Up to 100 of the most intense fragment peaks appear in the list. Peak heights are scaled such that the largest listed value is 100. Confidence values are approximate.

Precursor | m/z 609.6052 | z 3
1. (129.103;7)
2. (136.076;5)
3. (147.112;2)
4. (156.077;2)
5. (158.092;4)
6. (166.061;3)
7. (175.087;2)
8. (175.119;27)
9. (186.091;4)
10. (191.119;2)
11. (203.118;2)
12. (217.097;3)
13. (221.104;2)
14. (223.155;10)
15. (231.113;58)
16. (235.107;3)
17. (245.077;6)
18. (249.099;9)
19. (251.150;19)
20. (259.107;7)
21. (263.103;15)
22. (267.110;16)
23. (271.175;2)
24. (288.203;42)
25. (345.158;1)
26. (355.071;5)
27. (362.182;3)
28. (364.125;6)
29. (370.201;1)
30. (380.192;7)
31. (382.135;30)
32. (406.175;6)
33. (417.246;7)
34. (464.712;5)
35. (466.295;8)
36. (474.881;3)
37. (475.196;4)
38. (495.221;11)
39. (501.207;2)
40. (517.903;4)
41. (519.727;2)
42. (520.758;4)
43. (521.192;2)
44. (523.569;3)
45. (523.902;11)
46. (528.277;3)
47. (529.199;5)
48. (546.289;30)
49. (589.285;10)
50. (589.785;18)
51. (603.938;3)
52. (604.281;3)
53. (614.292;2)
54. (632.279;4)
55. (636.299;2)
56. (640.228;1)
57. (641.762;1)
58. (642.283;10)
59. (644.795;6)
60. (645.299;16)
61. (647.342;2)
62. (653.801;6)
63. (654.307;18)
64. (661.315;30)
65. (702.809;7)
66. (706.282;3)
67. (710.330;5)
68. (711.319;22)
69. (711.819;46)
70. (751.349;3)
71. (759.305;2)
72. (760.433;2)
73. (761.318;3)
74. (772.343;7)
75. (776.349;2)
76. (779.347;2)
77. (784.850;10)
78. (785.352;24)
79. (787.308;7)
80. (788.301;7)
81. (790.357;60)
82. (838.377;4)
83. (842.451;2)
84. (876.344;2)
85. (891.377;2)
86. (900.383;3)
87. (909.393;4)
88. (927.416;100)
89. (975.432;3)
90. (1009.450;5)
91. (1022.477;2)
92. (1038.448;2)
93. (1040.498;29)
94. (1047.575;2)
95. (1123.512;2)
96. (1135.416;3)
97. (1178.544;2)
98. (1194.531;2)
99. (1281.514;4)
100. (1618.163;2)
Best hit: [-17.0265]-QFFDEHLHEDEEIR
Match confidence: 99%
PTMs: cyclisation to pyroglutamate on the N-terminus; Calculated mass: 1825.7907 Da; Backbone bonds with an ion: 12 of 13; From protein: Acireductone dioxygenase (ADI1, A0A8S8ZF69); Location: 76-89; Stretches of unproven order: Q1-F2
Marked peaks:
y(1): 175.119
y(2): 288.203
y(3): 417.246
y(4): 546.289
y(5): 661.315
y(6): 790.357
y(7): 927.416
y(8): 1040.498
y(8)++: 520.758
y(9)++: 589.285
y(10)++: 653.801
y(11)++: 711.319
y(12)++: 784.850
y(12)+++: 523.569
b(2): 259.107
b(3): 406.175
b(6): 787.308
b(7): 900.383
b(10): 1281.514
y(1)-NH3: 158.092
y(2)-NH3: 271.175
y(4)-H2O: 528.277
y(6)-H2O: 772.343
y(8)-H2O: 1022.477
y(10)-H2O++: 644.795
y(10)-NH3++: 645.299
y(11)-NH3++: 702.809
a(2): 231.113
a(6): 759.305
internal-HL-CO: 223.155
internal-FD-CO: 235.107
internal-DE: 245.077
internal-EH-H2O: 249.099
internal-HL: 251.150
internal-FD: 263.103
internal-EH: 267.110
internal-EHL-H2O: 362.182
internal-DEH-H2O: 364.125
internal-EHL: 380.192
internal-DEH: 382.135
internal-DEHL: 495.221

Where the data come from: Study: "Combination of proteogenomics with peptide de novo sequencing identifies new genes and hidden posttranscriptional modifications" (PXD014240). The sample comes from Sordaria macrospora. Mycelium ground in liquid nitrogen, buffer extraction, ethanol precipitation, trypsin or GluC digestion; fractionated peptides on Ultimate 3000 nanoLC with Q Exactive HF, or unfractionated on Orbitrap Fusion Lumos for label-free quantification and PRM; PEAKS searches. Conditions of this sample: strain: R19027 (wild type); genotype: wild type; genome: PRJNA391581; material: mycelium; time: 7 days; medium: BMM liquid medium; method: trypsin digestion, pH 8. Enzyme: trypsin.